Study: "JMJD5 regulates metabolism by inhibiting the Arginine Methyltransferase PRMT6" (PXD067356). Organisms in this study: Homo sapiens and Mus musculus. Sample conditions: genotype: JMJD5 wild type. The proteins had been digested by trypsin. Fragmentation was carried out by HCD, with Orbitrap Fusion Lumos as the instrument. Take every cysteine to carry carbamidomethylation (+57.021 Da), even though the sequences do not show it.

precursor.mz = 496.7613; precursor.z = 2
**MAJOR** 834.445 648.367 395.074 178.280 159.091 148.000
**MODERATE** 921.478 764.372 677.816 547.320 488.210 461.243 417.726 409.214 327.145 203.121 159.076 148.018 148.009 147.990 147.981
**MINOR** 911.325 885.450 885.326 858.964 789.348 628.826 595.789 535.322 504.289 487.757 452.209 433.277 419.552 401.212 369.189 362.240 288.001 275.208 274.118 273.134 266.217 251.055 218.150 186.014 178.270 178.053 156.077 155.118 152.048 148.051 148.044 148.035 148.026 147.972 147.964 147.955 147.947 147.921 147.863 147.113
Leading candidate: ASWTNASKK [high]
Modified residues: none
Formula: C43H69N13O14
Calculated mass: 991.5087 Da
Cleavages seen: 8 of 8
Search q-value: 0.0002
Precursor neutral mass: 991.508 Da
Peak labels:
648.367 → y6
159.091 → Imm-W
834.445 → y7
461.243 → y8(2+)
547.320 → y5
417.726 → y7(2+)
159.076 → b2
409.214 → y7-NH3(2+)
327.145 → b3-H2O
921.478 → y8
274.118 → int SW
487.757 → parent-H2O(2+)
147.113 → y1
362.240 → y3
433.277 → y4
401.212 → int NASK
275.208 → y2